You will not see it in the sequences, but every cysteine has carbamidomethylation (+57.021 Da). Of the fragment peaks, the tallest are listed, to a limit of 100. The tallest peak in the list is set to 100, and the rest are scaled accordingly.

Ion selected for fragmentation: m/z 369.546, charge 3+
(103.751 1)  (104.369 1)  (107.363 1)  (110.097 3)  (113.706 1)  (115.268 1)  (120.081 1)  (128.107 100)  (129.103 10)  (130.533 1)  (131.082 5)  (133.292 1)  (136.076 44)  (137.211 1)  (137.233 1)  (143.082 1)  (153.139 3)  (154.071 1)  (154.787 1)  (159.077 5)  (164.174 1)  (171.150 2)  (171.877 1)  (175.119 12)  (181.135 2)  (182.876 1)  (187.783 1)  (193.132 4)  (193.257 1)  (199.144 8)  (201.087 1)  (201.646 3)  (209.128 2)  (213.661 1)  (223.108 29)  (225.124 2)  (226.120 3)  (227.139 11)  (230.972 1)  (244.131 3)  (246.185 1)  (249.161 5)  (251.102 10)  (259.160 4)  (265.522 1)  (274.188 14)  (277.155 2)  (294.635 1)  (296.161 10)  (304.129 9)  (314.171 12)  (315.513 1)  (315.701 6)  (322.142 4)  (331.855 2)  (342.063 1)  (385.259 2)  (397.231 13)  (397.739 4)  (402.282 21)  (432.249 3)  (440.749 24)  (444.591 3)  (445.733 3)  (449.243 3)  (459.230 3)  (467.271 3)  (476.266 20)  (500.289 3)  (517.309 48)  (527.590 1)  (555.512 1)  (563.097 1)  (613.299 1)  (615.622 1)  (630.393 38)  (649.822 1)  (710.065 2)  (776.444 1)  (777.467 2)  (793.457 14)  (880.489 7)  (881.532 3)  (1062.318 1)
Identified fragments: 128.107 a1, 131.082 internal AS-CO, 136.076 Y immonium, 159.077 internal AS, 175.119 y1, 193.132 y3-NH3²⁺, 199.144 a2, 201.646 y3²⁺, 209.128 b2-H2O, 223.108 internal SY-CO, 227.139 b2, 244.131 internal DK, 249.161 internal YL-CO, 251.102 internal SY, 259.160 y4²⁺, 274.188 y2, 277.155 internal YL, 296.161 b3-H2O, 304.129 internal ASY-H2O, 314.171 b3, 315.701 y5²⁺, 322.142 internal ASY, 385.259 y3-NH3, 397.231 y6²⁺, 402.282 y3, 440.749 y7²⁺, 476.266 y8²⁺, 517.309 y4, 630.393 y5, 793.457 y6, 880.489 y7
Assignment: (ac)-LASYLDKVR
Confidence: 99%
Calculated mass: 1105.6132 Da; Share of listed intensity explained: 83%; Neutral mass: 1105.616 Da

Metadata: The sample was taken from Homo sapiens. Enzymatic digestion was performed using trypsin. Peptides were fragmented with HCD.